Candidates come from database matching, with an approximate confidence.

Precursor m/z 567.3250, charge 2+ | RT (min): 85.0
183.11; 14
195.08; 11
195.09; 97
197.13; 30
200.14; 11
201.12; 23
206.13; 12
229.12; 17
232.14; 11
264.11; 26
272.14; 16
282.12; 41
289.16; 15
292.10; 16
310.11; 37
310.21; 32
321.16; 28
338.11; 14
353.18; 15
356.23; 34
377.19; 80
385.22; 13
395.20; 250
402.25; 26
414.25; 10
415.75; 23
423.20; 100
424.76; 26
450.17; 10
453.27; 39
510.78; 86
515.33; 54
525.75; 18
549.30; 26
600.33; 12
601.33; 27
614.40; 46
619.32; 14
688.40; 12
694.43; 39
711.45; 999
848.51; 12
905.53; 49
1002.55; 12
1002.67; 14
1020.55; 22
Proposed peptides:
  IDGHPVLLNR, 99%
Calculated mass: 1132.6353 Da; Mass error: +0.1 ppm; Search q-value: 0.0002; Neutral mass: 1132.635 Da; Peptide ends: one end was not made by the enzyme
Marked peaks: GH internal 195.09, PV internal 197.13, a2 201.12, b2 229.12, y2-NH3 272.14, y2 289.16, DGH internal 310.11, PVL internal 310.21, y6^2 356.23, y3-NH3 385.22, a4 395.20, y3 402.25, b8-H2O^2 414.25, b4 423.20, y7^2 424.76, y8^2 453.27, y9^2 510.78, y4 515.33, y5 614.40, b6 619.32, y6-NH3 694.43, y6 711.45, y7 848.51, y8 905.53, y9-H2O 1002.55, y9 1020.55

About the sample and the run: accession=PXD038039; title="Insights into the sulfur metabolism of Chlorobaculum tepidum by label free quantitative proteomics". Biological source: Chlorobaculum tepidum TLS. Recorded for this sample: material: whole cell lysate; time: 40 hours post incubation. Digest: trypsin. Fragmentation method: HCD.